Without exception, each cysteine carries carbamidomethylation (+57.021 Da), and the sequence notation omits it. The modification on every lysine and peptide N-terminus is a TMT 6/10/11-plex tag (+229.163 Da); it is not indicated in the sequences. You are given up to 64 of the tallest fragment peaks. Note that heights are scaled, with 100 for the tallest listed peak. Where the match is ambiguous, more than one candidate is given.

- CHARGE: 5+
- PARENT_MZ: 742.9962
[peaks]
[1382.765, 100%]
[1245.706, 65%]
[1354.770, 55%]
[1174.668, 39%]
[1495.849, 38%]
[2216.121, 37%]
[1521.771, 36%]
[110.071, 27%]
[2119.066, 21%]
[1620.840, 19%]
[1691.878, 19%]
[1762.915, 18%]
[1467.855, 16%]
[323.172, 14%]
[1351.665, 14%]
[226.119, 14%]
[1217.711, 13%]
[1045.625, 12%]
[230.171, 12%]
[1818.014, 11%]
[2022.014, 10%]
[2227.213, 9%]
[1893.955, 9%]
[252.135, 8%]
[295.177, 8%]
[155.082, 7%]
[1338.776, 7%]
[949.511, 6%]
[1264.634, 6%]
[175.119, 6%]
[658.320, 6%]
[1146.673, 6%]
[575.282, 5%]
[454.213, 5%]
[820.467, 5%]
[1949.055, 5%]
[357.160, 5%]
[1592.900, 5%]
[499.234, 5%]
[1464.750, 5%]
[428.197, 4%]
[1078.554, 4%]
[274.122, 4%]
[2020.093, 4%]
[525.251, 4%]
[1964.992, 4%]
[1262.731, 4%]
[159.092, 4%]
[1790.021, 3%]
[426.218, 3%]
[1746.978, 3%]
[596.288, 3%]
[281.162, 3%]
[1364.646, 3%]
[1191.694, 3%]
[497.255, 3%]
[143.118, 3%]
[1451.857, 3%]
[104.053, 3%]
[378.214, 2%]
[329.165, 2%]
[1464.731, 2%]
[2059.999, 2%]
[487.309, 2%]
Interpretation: GQCIKEAHLPPGAMAAVGLSWEECKQR
Estimated confidence: confident, 99%
Chemical formula: C153[13C]12H267N42[15N]3O45S3 | Calculated monoisotopic mass: 3709.9463 Da | Share of listed intensity explained: 92% | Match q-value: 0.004 | Protein match: Fatty acid synthase (FASN, P49327) | Location: 607-633 | Organism: Homo sapiens | Order taken from the database: G1-C3, I4-K5, C24-Q26
Labelled peaks:
175.12  y1
820.47  y4
949.51  y5
1078.55  y6
1264.63  y7
1351.67  y8
1464.75  y9
1521.77  y10
1620.84  y11
1691.88  y12
1762.92  y13
1893.96  y14
1964.99  y15
2022.01  y16
2119.07  y17
2216.12  y18
575.28  b3
1045.63  b5
1174.67  b6
1245.71  b7
1382.77  b8
1495.85  b9
1592.90  b10
1746.98  b12
1818.01  b13
1949.06  b14
2020.09  b15
1146.67  a6
1217.71  a7
1354.77  a8
1467.86  a9
1790.02  a13
155.08  int(PG)
226.12  int(PGA)
252.14  int(PPG)
274.12  int(CI)
323.17  int(PPGA)
357.16  int(PGAM)
428.20  int(PGAMA)
454.21  int(PPGAM)
487.31  int(KE)
499.23  int(PGAMAA)
525.25  int(PPGAMA)
104.05  M immonium
110.07  H immonium
159.09  W immonium
230.17  whole tag

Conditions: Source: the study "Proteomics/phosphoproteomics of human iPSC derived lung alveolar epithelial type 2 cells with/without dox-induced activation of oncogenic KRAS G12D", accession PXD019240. Sample origin: Homo sapiens. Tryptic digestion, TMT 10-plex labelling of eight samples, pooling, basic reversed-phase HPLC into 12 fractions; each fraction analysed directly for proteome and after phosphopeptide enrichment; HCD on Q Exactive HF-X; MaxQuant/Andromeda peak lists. Sample details: strain: iPSC line with NKX2-1 GFP and SFTPC tdTomato reporters; material: iPSC-derived alveolar epithelial type 2 cells; genotype: doxycycline-inducible KRAS G12D in AAVS1; extract: whole proteome; tmt mix: doxycycline vs vehicle. Digested with trypsin. The spectra were recorded on Q Exactive HF-X. These are deconvoluted peaks, so an ion of higher charge, the precursor included, can appear at its 1+ m/z.